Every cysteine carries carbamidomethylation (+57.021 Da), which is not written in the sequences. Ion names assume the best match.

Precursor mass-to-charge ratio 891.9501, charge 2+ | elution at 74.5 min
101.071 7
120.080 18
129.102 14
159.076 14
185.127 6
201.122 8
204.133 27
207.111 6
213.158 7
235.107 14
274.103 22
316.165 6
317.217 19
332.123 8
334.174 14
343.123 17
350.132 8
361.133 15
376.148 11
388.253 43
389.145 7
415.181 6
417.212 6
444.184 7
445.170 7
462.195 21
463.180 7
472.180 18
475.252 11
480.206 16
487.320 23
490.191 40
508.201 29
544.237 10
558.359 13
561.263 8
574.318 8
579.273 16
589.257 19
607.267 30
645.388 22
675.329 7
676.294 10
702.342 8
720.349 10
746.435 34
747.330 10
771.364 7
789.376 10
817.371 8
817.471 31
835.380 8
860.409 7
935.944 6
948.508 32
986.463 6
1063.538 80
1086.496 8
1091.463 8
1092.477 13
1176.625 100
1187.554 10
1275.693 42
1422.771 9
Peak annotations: no assignments
Rank 1: unassigned

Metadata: Sampled organism(s): Actinia fragacea. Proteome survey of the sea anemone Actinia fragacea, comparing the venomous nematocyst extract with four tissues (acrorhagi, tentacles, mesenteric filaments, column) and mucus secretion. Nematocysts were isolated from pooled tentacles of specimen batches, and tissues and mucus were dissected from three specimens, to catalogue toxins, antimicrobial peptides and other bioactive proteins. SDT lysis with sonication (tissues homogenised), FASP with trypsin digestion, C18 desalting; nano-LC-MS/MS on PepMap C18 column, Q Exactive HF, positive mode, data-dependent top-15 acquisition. For digestion, trypsin was used. Instrument | Q Exactive HF.